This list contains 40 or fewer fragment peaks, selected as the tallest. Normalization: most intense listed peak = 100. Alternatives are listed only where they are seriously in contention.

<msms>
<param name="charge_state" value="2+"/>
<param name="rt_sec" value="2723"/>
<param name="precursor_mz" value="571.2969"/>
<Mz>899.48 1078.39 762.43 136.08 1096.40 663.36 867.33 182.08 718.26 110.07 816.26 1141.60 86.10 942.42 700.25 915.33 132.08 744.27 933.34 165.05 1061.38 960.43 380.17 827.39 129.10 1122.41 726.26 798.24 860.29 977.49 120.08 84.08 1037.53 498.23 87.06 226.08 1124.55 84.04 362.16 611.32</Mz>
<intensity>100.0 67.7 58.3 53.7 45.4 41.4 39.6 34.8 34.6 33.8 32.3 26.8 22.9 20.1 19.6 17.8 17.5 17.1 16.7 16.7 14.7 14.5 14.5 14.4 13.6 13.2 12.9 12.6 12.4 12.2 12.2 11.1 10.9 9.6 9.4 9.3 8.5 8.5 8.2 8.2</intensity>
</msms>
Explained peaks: y5 = 663.36, y6 = 762.43, y7 = 899.48, b3 = 380.17, b2-17 = 226.08, b3-18 = 362.16, a1 = 87.06, Imm-Q-17 = 84.04, Imm-L/I = 86.10, Imm-H = 110.07, Imm-F = 120.08
Putative peptide: NQHVNRINF (0.90)
Calculated mass: 1140.5788 Da
Precursor mass error: +0.4 ppm
Matched intensity: 34%
Bond coverage: 3 of 8
Measured neutral mass: 1140.579 Da
Order not fixed by the main ion series: N1-Q2, N5-F9

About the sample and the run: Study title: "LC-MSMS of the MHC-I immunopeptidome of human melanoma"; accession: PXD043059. The origin of the sample is Homo sapiens. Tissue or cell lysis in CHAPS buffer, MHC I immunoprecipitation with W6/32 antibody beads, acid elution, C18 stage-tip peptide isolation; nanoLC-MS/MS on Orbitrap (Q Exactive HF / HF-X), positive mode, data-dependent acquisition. The sample: extract: MHC class I immunoprecipitated peptides. The peptides were not produced by a protease digestion step.